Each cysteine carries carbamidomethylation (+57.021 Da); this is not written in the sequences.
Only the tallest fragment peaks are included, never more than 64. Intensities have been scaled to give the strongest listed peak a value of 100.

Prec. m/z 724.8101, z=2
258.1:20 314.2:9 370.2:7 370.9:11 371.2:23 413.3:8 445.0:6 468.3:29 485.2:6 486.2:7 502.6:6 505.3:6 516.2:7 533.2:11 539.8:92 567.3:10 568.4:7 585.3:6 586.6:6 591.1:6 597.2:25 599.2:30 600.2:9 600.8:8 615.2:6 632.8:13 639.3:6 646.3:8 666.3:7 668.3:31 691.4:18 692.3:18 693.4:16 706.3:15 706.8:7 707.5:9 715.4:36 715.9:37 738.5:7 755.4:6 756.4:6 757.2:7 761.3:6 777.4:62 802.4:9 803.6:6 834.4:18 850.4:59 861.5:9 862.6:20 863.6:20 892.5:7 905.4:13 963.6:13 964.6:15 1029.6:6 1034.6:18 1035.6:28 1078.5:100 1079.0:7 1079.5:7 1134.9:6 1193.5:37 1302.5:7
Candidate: (+42.01)-AAADPMPADM(+15.99)AAMK
Match probability: 0.75
Runners-up: (+42.01)-AAADPM(+15.99)PADMAAMK (0.15); (+42.01)-AAADPMPADMAAM(+15.99)K (0.05)
The fragments leave the site open.
Protein: Small ribosomal subunit protein uS10 domain-containing protein (AB1Y20_010731, A0AB34ITM2); Residues: 2-15; Measured neutral mass: 1447.606 Da
What each peak is for the first candidate:
m/z 567.3: y_5+
m/z 850.4: y_8+
m/z 1078.5: y_10+
m/z 539.8: y_10++
m/z 1193.5: y_11+
m/z 597.2: y_11++
m/z 632.8: y_12++
m/z 668.3: y_13++
m/z 371.2: b_4+
m/z 468.3: b_5+
m/z 599.2: b_6+
m/z 1029.6: b_10+
m/z 1302.5: b_13+
m/z 715.9: precursor-H2O++
m/z 600.2: b_6+ isotope

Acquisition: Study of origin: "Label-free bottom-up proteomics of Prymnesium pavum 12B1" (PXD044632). The sample was taken from Prymnesium parvum. The sample: strain: 12B1; material: lyophilized cell pellet; extract: tryptic peptides (urea/SDS lysate). The protein sample was treated with trypsin for digestion. Tandem mass spectra were obtained on Orbitrap Fusion by means of CID fragmentation. Fragment tolerance: 0.5 m/z.